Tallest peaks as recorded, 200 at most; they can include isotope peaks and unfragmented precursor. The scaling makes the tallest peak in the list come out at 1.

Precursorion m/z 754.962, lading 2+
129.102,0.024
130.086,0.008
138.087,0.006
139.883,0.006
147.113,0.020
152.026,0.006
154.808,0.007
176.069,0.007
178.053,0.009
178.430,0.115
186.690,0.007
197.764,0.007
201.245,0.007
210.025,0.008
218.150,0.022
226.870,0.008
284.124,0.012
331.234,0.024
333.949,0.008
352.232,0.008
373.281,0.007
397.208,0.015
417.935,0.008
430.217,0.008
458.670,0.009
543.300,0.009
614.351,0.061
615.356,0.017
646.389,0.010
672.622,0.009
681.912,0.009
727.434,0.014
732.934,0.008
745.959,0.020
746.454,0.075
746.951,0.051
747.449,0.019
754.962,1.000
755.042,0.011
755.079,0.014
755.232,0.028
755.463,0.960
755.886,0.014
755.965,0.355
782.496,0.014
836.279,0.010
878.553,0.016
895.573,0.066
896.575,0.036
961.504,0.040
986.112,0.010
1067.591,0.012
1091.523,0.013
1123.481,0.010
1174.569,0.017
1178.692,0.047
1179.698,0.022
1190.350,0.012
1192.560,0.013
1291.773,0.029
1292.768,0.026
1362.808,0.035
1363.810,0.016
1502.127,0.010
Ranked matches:
1. QTAVRLLLPGELAK 0.90
Chemical formula: C68H121N19O19
Calculated monoisotopic mass: 1507.9086 Da
Intensity explained: 49%
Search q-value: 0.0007
Cleavage: one end was not made by the enzyme
Order not shown by the fragments: Q1-L7, P9-E11
Ions assigned: 129.102: y1-H2O | 130.086: y1-NH3 | 147.113: y1 | 218.150: y2 | 284.124: b3-NH3 | 331.234: y3 | 397.208: internal LPGE | 614.351: y6 | 615.356: y6+i | 646.389: b12^2 | 681.912: b13^2 | 727.434: y7 | 745.959: precursor-H2O^2 | 746.454: precursor-NH3^2 | 746.951: precursor-NH3^2+i | 747.449: precursor-NH3^2+2i | 754.962: precursor^2 | 782.496: b7 | 878.553: b8-NH3 | 895.573: b8 | 896.575: b8+i | 1178.692: b11 | 1179.698: b11+i | 1291.773: b12 | 1292.768: b12+i | 1362.808: b13 | 1363.810: b13+i

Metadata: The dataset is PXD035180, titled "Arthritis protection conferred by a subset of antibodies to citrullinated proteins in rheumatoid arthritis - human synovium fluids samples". The origin of the sample is Homo sapiens. The sample: material: synovial fluid, immunoprecipitated; clinical group: rheumatoid arthritis. Digest: trypsin. Recorded with HCD fragmentation (instrument: Orbitrap Fusion Lumos).